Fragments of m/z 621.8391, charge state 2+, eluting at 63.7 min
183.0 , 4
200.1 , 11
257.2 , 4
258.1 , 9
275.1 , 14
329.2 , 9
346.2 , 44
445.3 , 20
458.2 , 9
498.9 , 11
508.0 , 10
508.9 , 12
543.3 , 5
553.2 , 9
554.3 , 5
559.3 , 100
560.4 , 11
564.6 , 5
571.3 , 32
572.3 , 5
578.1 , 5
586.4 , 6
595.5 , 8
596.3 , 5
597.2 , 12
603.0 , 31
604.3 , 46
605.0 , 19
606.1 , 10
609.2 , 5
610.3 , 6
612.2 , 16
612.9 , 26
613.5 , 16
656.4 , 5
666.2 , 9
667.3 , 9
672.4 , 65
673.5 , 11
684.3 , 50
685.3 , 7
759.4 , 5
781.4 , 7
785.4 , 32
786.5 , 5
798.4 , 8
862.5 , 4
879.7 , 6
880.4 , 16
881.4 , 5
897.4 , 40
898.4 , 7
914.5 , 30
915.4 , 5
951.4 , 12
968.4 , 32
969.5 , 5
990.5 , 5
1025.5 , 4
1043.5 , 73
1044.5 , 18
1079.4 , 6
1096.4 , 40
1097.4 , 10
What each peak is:
  183.0 b2-NH3
  200.1 b2
  257.2 y2-H2O
  258.1 y2-NH3
  275.1 y2
  329.2 b3 or y3-NH3
  346.2 y3
  445.3 y4
  458.2 b4
  543.3 a5
  553.2 b5-H2O
  559.3 y5
  560.4 y5 13C
  571.3 b5
  572.3 b5 13C
  586.4 y10++
  612.9 p-H2O++
  656.4 a6
  666.2 b6-H2O
  667.3 b6-NH3
  672.4 y6
  673.5 y6 13C
  684.3 b6
  685.3 b6 13C
  781.4 b7-NH3
  785.4 y7
  786.5 y7 13C
  798.4 b7
  880.4 b8-NH3
  881.4 b8-NH3 13C
  897.4 b8
  898.4 b8 13C
  914.5 y8
  915.4 y8 13C
  951.4 b9-NH3
  968.4 b9
  969.5 b9 13C
  1025.5 y9-H2O
  1043.5 y9
  1044.5 y9 13C
  1079.4 b10-NH3
  1096.4 b10
  1097.4 b10 13C
Suggested sequence: AQEELINVAQK [near certain, 99%]
Molecular formula: C53H91N15O19
Precursor mass error: +1.7 ppm
Backbone bonds with an ion: 10 of 10
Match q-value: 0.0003

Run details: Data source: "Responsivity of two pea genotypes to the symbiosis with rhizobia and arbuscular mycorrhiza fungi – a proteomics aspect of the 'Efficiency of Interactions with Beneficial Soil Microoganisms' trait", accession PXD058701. Derived from Lathyrus oleraceus. The study compares root proteome responses of a highly symbiotically responsive pea genotype (k-8274) and a low-responsive genotype (k-3358) grown in non-sterile soil. Plants were left uninoculated, given mineral nitrogen, inoculated with rhizobia, or co-inoculated with rhizobia and arbuscular mycorrhizal fungi, and roots were harvested after four weeks. This deposit holds only a subset of runs (control and rhizobia plus AMF). The sample: strain: k-3358 (low responsive); material: root; treatment: non-inoculated control; time: 4 weeks growth; medium: non-sterile soil. Enzyme: trypsin. Tandem mass spectra were obtained on LTQ Orbitrap by means of CID fragmentation. Fragments were measured at unit resolution, so match them within 0.5 m/z.